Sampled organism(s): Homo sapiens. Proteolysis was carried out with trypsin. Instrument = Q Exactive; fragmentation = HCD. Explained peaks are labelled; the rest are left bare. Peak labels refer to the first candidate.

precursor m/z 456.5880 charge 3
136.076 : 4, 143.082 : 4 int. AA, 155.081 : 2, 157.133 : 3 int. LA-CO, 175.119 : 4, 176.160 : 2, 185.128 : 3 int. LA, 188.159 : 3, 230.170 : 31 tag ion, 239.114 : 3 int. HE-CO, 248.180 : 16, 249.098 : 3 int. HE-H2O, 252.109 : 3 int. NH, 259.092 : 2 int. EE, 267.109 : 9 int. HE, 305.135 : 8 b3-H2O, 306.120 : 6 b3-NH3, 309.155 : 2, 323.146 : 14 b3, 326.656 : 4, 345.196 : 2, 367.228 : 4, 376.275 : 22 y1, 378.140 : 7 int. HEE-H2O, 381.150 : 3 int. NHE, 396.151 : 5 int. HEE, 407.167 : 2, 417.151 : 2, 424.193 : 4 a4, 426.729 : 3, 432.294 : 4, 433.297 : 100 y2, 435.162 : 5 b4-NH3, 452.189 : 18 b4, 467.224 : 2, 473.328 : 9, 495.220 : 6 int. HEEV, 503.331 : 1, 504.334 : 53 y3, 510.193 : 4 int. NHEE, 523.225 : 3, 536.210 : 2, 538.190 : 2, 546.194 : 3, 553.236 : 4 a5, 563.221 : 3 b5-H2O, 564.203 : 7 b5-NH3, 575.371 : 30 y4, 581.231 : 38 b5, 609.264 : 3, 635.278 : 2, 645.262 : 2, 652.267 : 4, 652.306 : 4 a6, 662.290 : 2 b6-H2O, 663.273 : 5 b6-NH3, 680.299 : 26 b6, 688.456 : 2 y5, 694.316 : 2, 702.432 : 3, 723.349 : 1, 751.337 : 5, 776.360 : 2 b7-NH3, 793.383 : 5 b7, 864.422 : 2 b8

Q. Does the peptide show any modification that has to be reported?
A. Yes. Modification(s): a TMT 6/10/11-plex tag on K11.

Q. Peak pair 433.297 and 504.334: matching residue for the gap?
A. The step is 71.037; alanine (A) has residue mass 71.037 and matches it.

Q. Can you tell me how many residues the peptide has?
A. Residue count: 11.

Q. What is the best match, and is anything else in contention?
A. ANHEEVLAAGK[TMT6plex] (prob. 0.99)

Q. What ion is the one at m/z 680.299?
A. The m/z 680.299 peak is b6, meaning the first 6 residues (ANHEEV), charge 1+.

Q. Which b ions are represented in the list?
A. b3, b4, b5, b6, b7 and b8.

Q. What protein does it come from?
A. Purine nucleoside phosphorylase (PNP, P00491), residues 255 to 265.

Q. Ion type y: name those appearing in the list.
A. y1, y2, y3, y4 and y5.